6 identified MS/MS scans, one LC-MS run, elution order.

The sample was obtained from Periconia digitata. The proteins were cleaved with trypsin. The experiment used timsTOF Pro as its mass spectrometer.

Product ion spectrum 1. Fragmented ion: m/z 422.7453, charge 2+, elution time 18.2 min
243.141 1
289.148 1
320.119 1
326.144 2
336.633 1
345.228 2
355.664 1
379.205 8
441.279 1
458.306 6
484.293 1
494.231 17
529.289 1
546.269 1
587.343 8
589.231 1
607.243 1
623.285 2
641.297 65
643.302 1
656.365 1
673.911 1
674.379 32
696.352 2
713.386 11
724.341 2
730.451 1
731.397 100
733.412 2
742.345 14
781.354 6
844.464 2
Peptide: IGSELGLR
Confidence in the match: 99%
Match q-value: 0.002
Species: Periconia digitata
Order not shown by the fragments: G6-R8
Fragment assignments: y3 345.228 | y4-NH3 441.279 | y4 458.306 | y5 587.343 | y6-H2O 656.365 | y6 674.379 | y7-H2O 713.386 | y7 731.397

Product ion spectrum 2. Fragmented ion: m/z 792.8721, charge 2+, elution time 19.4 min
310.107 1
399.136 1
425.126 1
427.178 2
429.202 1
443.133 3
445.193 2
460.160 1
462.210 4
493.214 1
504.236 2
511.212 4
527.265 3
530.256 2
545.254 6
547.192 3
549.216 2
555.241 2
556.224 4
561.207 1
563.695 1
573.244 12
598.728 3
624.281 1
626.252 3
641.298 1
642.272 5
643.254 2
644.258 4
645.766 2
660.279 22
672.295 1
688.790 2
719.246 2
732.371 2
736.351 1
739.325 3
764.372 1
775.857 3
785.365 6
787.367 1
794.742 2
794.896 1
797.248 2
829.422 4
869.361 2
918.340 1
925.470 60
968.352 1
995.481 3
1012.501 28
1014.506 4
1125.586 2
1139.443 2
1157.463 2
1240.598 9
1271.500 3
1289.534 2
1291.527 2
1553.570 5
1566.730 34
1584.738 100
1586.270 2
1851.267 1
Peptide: QSEDISPPINEEAR
Confidence in the match: 90%
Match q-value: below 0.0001
Species: Periconia digitata
Order not shown by the fragments: Q1-E3, P7-N10, E11-R14
Fragment assignments: b4-NH3 443.133 | b4 460.160 | y4 504.236 | a5 545.254 | b5-H2O 555.241 | b5-NH3 556.224 | b5 573.244 | b6-H2O 642.272 | b6-NH3 643.254 | b6 660.279 | b7-H2O 739.325 | y8 925.470 | y9-NH3 995.481 | y9 1012.501 | y10 1125.586 | y11 1240.598 | precursor 1584.738

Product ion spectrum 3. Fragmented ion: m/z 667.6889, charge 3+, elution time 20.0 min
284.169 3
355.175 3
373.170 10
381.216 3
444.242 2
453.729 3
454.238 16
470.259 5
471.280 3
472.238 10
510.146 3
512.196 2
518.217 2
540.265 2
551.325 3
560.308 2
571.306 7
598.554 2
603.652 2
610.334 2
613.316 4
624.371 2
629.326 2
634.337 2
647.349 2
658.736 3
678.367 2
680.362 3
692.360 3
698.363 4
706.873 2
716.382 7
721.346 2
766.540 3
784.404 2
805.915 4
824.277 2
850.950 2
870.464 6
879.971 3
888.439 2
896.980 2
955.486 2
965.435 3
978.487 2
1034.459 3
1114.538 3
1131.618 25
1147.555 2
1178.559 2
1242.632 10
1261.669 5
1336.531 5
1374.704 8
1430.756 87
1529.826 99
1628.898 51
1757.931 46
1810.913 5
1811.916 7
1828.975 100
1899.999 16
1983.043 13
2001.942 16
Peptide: TAAEVVGIEPKPEEGIPHK
Confidence in the match: 99%
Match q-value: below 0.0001
Species: Periconia digitata
Order not shown by the fragments: G7-E9, P10-K11, P12-E13, G15-P17, H18-K19
Fragment assignments: y2 284.169 | b4 373.170 | a5 444.242 | y8^2+ 453.729 | b5 472.238 | y5 551.325 | b6 571.306 | y12-H2O^2+ 678.367 | y6 680.362 | y13-H2O^2+ 706.873 | b17-NH3^2+ 850.950 | b9 870.464 | y10 1131.618 | y11-H2O 1242.632 | y13 1430.756 | y14 1529.826 | y15 1628.898 | y16 1757.931 | y17 1828.975 | y18 1899.999

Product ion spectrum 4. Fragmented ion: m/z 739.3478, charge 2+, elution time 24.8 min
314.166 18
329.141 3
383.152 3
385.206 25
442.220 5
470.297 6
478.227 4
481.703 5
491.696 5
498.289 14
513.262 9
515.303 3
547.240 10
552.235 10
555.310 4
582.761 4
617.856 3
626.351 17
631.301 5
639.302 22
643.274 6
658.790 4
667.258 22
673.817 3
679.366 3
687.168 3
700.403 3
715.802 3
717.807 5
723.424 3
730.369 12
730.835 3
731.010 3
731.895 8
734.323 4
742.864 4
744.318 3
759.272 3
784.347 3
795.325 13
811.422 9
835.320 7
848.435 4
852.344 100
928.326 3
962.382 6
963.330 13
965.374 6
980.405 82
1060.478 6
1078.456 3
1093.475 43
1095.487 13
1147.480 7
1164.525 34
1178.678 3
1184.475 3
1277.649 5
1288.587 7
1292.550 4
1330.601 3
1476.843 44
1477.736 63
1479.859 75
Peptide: AEIALQGQDFDDR
Confidence in the match: 99%
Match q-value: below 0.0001
Species: Periconia digitata
Order not shown by the fragments: A1-E2, F10-R13
Fragment assignments: b3 314.166 | b4 385.206 | y8-H2O^2+ 481.703 | b5 498.289 | y9^2+ 547.240 | y4 552.235 | y10^2+ 582.761 | b6 626.351 | y11^2+ 639.302 | y5 667.258 | precursor-NH3^2+ 730.835 | y6 795.325 | b8 811.422 | y7-NH3 835.320 | y7 852.344 | y8-H2O 962.382 | y8 980.405 | y9 1093.475 | y10-NH3 1147.480 | y10 1164.525

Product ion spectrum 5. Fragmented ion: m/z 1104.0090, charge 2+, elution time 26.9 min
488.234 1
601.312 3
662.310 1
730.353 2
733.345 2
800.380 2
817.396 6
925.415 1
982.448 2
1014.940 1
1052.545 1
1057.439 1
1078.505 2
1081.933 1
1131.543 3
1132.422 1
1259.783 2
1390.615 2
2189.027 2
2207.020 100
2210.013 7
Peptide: ASSEIIESPPVDGGDSVEYQK
Confidence in the match: 90%
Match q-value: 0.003
Species: Periconia digitata
Order not shown by the fragments: A1-I5, P9-D12, G14-K21
Fragment assignments: b5 488.234 | b6 601.312 | b7 730.353 | b8 817.396 | y8 925.415 | y9 982.448 | y13 1390.615 | precursor 2207.020

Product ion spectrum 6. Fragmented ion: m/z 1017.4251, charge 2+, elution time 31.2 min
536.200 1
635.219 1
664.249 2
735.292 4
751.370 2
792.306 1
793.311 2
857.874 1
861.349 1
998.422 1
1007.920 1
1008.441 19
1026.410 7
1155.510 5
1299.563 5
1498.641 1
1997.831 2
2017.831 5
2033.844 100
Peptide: GFDDTQAGSFPC(+57.02)GGFDEVK
Confidence in the match: 90%
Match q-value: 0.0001
Species: Periconia digitata
Order not shown by the fragments: G1-D3, D4-T5, P11-C12, G13-K19
Fragment assignments: b5 536.200 | b6 664.249 | b7 735.292 | y7 751.370 | b8 792.306 | y16^2+ 857.874 | b9-H2O 861.349 | a10 998.422 | y9 1008.441 | b10 1026.410 | y10 1155.510 | y12 1299.563 | y14 1498.641 | precursor 2033.844